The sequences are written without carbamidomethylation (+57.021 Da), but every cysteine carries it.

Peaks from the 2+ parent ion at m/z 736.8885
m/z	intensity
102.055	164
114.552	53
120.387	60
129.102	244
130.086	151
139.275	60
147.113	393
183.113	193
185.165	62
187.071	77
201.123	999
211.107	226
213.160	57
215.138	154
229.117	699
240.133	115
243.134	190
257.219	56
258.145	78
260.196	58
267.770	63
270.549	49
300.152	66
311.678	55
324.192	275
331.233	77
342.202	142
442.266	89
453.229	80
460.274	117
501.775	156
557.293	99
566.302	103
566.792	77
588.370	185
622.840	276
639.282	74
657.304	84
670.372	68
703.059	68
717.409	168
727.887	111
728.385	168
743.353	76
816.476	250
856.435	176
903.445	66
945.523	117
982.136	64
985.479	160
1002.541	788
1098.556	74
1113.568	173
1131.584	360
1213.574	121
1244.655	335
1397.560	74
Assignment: EVLEGEVEKEALK (confidence 0.90)
Modified residues: none
Formula: C64H109N15O24
Error: -9.9 ppm
Share of listed intensity explained: 84%
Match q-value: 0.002
From protein: Lupus La protein (SSB, P05455)
Protein positions: 304-316
Organism: Homo sapiens
Observed mass: 1471.762 Da
Fragment ions:
102.055	164	a1
114.552	53	n/a
120.387	60	n/a
129.102	244	y1-H2O
130.086	151	y1-NH3
139.275	60	n/a
147.113	393	y1
183.113	193	n/a
185.165	62	internal VL-CO
187.071	77	internal EG
201.123	999	a2
211.107	226	b2-H2O
213.160	57	internal VL
215.138	154	internal LE-CO
229.117	699	b2
240.133	115	internal EK-H2O
243.134	190	internal LE
257.219	56	n/a
258.145	78	internal EK
260.196	58	y2
267.770	63	n/a
270.549	49	n/a
300.152	66	internal LEG
311.678	55	n/a
324.192	275	b3-H2O
331.233	77	y3
342.202	142	b3
442.266	89	y4-H2O
453.229	80	b4-H2O
460.274	117	y4
501.775	156	y9++
557.293	99	y10-H2O++
566.302	103	y10++
566.792	77	n/a
588.370	185	y5
622.840	276	y11++
639.282	74	n/a
657.304	84	b6
670.372	68	n/a
703.059	68	n/a
717.409	168	y6
727.887	111	precursor-H2O++
728.385	168	precursor-NH3++
743.353	76	n/a
816.476	250	y7
856.435	176	n/a
903.445	66	n/a
945.523	117	y8
982.136	64	n/a
985.479	160	n/a
1002.541	788	y9
1098.556	74	n/a
1113.568	173	y10-H2O
1131.584	360	y10
1213.574	121	b11
1244.655	335	y11
1397.560	74	n/a

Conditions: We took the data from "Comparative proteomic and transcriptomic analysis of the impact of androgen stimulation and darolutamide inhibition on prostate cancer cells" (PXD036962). This sample is of Homo sapiens origin. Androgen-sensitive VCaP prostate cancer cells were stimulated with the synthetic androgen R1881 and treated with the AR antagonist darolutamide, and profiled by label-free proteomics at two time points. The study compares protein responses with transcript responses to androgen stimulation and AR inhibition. Recorded for this sample: strain: VCaP; material: prostate cancer cell line. Digestion of the proteins employed trypsin. The spectra come from Q Exactive Plus, and fragmentation was by HCD.